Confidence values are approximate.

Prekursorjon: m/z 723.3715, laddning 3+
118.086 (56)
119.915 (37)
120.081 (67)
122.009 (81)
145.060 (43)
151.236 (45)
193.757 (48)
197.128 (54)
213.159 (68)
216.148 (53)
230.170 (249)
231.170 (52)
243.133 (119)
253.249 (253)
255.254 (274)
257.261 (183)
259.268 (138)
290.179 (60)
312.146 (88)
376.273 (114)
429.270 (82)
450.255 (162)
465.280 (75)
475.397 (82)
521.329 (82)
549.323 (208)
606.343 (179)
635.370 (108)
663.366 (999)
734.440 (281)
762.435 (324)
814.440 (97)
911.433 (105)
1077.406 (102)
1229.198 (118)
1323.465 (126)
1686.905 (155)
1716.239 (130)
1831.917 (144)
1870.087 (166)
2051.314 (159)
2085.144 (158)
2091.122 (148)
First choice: [+229.1629]-YGVGGVC[+45.9877]N[+0.9840]GGGGASALVLELV
Assignment confidence: fair
Competing matches: [+229.1629]-YGVGGVC[+45.9877]NGGGGASALVLELV isolated at M+1 (speculative)
Deamidation and a 13C precursor both add about 1 Da.
From protein: Aspartate transaminase aat1 (KIW84_020062, A0A9D4Y404)
Species: Pisum sativum
Observed mass: 2167.093 Da
Peak identities (best match): 118.086 = y1+; 231.170 = y2+; 450.255 = b2+; 549.323 = b3+; 606.343 = b4+; 663.366 = b5+; 762.435 = b6+; 911.433 = b7+; 213.159 = y2-H2O+; 521.329 = a3+; 635.370 = a5+; 734.440 = a6+; 230.170 = tag ion

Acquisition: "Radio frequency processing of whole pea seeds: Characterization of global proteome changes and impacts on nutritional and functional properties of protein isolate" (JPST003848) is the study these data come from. In terms of species, the sample is from Lathyrus oleraceus subsp. oleraceus. The sample: material: seed protein isolate. The protease used was trypsin. Instrument for these spectra: Q Exactive.